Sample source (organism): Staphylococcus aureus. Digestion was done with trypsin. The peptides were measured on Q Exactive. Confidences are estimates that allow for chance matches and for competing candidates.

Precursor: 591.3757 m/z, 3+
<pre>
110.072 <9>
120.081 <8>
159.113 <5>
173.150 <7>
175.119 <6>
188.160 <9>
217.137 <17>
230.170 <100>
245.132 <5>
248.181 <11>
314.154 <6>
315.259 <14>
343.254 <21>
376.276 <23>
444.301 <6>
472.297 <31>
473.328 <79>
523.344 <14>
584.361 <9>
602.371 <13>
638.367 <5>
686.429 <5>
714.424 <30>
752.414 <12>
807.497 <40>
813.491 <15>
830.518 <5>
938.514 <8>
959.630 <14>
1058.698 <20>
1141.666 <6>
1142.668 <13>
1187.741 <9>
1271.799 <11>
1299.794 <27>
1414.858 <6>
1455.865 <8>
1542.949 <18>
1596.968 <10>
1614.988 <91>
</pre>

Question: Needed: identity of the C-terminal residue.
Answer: Lysine (K).

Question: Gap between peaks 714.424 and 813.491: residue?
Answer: The observed gap, 99.067, agrees with the residue mass of valine (V), 99.068.

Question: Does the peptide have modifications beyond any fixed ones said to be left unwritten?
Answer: Yes, specifically a TMT 6/10/11-plex tag on the N-terminus, a TMT 6/10/11-plex tag on K6 and a TMT 6/10/11-plex tag on K9.

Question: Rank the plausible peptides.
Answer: (+229.16)-LELEVK(+229.16)EPK(+229.16)
Match confidence: secure

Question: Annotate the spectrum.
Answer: 230.17: tag ion, 473.33: y2, 472.30: b2, 714.42: b4, 1299.79: b7, 376.28: y1, 343.25: b1, 1058.70: y5, 813.49: b5, 315.26: a1, 959.63: y4, 602.37: y3, 1271.80: a7, 584.36: y3-H2O, 1187.74: y6, 444.30: a2, 686.43: a4